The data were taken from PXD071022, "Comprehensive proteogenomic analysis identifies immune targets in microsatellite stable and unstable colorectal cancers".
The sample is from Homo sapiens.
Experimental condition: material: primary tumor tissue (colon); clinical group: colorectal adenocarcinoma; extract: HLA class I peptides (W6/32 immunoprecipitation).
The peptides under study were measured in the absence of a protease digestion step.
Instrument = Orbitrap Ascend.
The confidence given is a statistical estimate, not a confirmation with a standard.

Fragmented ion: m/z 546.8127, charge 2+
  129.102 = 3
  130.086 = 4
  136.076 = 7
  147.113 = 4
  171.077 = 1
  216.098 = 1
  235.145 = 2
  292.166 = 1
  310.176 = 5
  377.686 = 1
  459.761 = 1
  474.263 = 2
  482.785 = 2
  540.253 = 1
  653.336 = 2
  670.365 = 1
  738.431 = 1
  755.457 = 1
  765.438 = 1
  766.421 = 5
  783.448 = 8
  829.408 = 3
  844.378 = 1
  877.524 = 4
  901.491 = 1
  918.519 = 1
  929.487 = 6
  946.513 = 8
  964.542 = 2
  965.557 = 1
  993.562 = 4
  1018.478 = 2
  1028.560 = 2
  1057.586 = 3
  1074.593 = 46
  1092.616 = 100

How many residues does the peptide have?
A total of 9 residues.

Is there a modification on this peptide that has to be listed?
None.

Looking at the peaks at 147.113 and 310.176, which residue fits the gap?
Subtraction gives 163.063, which matches the residue mass of tyrosine (Y) (163.063).

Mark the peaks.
{"147.113": "y1 +K", "310.176": "y2 +Y", "877.524": "y7", "482.785": "y8^2 +S", "216.098": "b2 +QS", "670.365": "b6", "783.448": "b7 +L", "946.513": "b8 +Y", "129.102": "y1-H2O", "130.086": "y1-NH3", "292.166": "y2-H2O", "540.253": "b5-NH3", "653.336": "b6-NH3", "765.438": "b7-H2O", "766.421": "b7-NH3", "929.487": "b8-NH3", "755.457": "a7", "918.519": "a8", "1092.616": "parent", "136.076": "immonium Y"}

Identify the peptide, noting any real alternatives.
* QSNARLLYK - 0.99

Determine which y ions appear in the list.
y1, y2, y7 and y8.